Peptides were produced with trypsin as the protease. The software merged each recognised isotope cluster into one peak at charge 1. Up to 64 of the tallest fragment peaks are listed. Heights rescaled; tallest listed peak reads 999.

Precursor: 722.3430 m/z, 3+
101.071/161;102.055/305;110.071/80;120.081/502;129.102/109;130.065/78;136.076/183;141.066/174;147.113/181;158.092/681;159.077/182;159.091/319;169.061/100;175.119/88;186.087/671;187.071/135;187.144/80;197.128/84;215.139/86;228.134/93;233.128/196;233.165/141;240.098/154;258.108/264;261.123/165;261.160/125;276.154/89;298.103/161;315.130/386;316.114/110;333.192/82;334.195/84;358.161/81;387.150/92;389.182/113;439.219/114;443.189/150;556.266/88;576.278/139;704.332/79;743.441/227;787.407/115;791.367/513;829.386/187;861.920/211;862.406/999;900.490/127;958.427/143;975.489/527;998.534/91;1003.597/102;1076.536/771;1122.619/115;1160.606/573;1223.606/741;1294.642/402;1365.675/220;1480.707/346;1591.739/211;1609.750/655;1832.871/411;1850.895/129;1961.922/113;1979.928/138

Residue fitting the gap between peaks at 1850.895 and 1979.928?
Difference 129.033, in line with glutamate (E) (residue mass 129.043).

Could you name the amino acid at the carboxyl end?
K (lysine).

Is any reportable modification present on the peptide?
The answer is no.

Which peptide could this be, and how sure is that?
NAEQIEDAAFTIASQHYEK (confidence 99%)

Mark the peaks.
101.07 -> immonium Q; 102.06 -> immonium E; 110.07 -> immonium H; 120.08 -> immonium F; 129.10 -> y1-H2O; 136.08 -> immonium Y; 141.07 -> internal AS-H2O; 147.11 -> y1; 158.09 -> a2; 159.08 -> internal AS; 169.06 -> b2-NH3; 186.09 -> b2; 187.07 -> internal DA; 187.14 -> internal TI-CO; 197.13 -> internal TI-H2O; 215.14 -> internal TI; 240.10 -> internal EQ-H2O; 258.11 -> internal EQ; 276.15 -> y2; 298.10 -> b3-NH3; 315.13 -> b3; 316.11 -> internal EDA; 358.16 -> internal IED; 387.15 -> internal EDAA; 439.22 -> y3; 443.19 -> b4; 576.28 -> y4; 704.33 -> y5; 791.37 -> y6; 861.92 -> y15^2+; 862.41 -> y7; 975.49 -> y8; 1076.54 -> y9; 1223.61 -> y10; 1294.64 -> y11; 1365.68 -> y12; 1480.71 -> y13; 1591.74 -> y14-H2O; 1609.75 -> y14; 1832.87 -> y16-H2O; 1850.90 -> y16; 1961.92 -> y17-H2O; 1979.93 -> y17